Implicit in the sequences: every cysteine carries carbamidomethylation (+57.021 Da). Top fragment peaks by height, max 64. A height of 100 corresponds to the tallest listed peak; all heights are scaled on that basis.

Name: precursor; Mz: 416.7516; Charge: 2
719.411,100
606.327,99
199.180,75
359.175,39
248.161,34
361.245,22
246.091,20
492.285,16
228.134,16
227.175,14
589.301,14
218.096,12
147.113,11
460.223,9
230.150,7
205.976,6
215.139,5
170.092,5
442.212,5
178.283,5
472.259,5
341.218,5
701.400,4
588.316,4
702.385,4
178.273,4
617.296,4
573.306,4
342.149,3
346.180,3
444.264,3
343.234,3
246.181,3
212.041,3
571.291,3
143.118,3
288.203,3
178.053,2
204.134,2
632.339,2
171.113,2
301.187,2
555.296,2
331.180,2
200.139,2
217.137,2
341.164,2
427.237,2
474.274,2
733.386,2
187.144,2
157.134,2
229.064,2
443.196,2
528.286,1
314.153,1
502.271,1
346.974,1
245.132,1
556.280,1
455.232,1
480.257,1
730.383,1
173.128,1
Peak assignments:
  147.113 y1 +K
  248.161 y2 +T
  361.245 y3 +L
  492.285 y4 +M
  606.327 y5 +N
  719.411 y6 +L
  227.175 b2 +IL
  341.218 b3 +N
  472.259 b4 +M
  230.150 y2-H2O
  343.234 y3-H2O
  474.274 y4-H2O
  588.316 y5-H2O
  589.301 y5-NH3
  701.400 y6-H2O
  702.385 y6-NH3
  455.232 b4-NH3
  199.180 a2
  444.264 a4
  187.144 internal LT-CO
  200.139 internal LN-CO
  215.139 internal LT
  217.137 internal ML-CO
  218.096 internal NM-CO
  228.134 internal LN
  245.132 internal ML
  246.091 internal NM
  346.180 internal MLT
  359.175 internal LNM
  460.223 internal NMLT
Top hit: ILNMLTK (confident)
Elemental formula: C37H69N9O10S | Calculated monoisotopic mass: 831.4888 Da | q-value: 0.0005 | Neutral mass: 831.489 Da | Order not fixed by the main ion series: none

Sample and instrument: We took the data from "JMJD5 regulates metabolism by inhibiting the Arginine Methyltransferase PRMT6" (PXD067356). Organisms in this study: Homo sapiens and Mus musculus. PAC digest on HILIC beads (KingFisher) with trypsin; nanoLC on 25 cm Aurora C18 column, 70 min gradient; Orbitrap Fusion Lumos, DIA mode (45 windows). Conditions of this sample: genotype: JMJD5 wild type. The proteins had been digested by trypsin. Acquisition details: instrument Orbitrap Fusion Lumos, fragmentation HCD.